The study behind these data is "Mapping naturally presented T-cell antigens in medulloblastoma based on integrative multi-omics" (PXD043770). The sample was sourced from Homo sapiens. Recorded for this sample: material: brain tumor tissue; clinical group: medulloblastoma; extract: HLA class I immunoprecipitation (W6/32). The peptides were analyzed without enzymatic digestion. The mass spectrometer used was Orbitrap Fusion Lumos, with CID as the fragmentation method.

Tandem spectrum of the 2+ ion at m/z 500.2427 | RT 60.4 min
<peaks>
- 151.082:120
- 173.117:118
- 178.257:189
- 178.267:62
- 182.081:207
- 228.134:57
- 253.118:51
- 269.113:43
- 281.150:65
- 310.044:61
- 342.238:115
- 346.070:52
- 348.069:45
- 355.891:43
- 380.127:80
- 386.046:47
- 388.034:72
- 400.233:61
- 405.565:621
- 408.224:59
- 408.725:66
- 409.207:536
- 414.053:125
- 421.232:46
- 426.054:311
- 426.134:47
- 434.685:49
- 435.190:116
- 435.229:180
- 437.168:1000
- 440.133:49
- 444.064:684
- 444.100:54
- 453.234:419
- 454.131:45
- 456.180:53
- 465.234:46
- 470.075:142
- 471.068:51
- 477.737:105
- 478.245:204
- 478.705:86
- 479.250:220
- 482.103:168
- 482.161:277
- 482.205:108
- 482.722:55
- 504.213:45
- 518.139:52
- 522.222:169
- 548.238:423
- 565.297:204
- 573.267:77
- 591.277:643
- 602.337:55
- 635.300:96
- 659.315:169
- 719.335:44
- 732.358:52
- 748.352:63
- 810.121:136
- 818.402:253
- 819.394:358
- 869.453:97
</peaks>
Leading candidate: SFAEGVGAVY
Match probability: 90%
Chemical formula: C46H66N10O15
Precursor mass error: -0.1 ppm
Cleavages seen: 4 of 9
Protein: PH domain leucine-rich repeat-containing protein phosphatase 2 (PHLPP2, Q6ZVD8)
Location: 807-816
Measured neutral mass: 998.471 Da
Stretches of unproven order: S1-E4, G5-V6, G7-A8
Fragment ions:
182.081	y1
281.150	y2
409.207	y4
565.297	y6
435.190	b4
591.277	b6
719.335	b8
818.402	b9
573.267	b6-H2O
228.134	int VGA
Probably co-isolated: VSM(+15.99)DVSLAY (2+, m/z 500.74): y2 253.118, y4 453.234, b5 548.238, b7 748.352, b8 819.394